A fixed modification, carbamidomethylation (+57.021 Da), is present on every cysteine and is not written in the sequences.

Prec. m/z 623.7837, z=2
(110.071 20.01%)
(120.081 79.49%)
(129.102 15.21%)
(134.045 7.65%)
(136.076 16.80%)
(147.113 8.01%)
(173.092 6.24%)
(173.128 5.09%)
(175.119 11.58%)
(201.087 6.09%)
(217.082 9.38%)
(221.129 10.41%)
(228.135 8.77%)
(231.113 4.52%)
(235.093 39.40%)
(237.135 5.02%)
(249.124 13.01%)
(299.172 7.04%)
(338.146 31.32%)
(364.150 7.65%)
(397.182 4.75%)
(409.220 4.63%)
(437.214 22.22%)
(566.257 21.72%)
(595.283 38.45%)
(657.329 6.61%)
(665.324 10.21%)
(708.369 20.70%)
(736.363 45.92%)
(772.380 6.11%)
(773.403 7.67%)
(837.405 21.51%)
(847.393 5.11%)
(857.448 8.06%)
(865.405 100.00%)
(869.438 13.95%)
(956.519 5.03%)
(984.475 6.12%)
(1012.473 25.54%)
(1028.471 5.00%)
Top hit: AEHVEGLEFTD - 99%
Formula: C54H79N13O21; Intensity explained: 75%; Precursor neutral mass: 1245.553 Da; Residues the ladder does not order: A1-E2, G6-L7
Interpreted peaks:
(110.071 20.01%) Imm-H
(120.081 79.49%) Imm-F
(129.102 15.21%) ?
(134.045 7.65%) y(1)+
(136.076 16.80%) ?
(147.113 8.01%) ?
(173.092 6.24%) a(2)+
(173.128 5.09%) ?
(175.119 11.58%) ?
(201.087 6.09%) b(2)+
(217.082 9.38%) y(2)-H2O+
(221.129 10.41%) internal-FT-CO
(228.135 8.77%) ?
(231.113 4.52%) internal-FT-H2O
(235.093 39.40%) y(2)+
(237.135 5.02%) internal-HV
(249.124 13.01%) internal-FT
(299.172 7.04%) ?
(338.146 31.32%) b(3)+
(364.150 7.65%) y(3)-H2O+
(397.182 4.75%) ?
(409.220 4.63%) a(4)+
(437.214 22.22%) b(4)+
(566.257 21.72%) b(5)+
(595.283 38.45%) ?
(657.329 6.61%) ?
(665.324 10.21%) ?
(708.369 20.70%) a(7)+
(736.363 45.92%) b(7)+
(772.380 6.11%) ?
(773.403 7.67%) ?
(837.405 21.51%) a(8)+
(847.393 5.11%) b(8)-H2O+
(857.448 8.06%) ?
(865.405 100.00%) b(8)+
(869.438 13.95%) ?
(956.519 5.03%) ?
(984.475 6.12%) a(9)+
(1012.473 25.54%) b(9)+
(1028.471 5.00%) y(9)-H2O+

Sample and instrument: The protein sample was treated with trypsin for digestion. MS used: Orbitrap Exploris 480.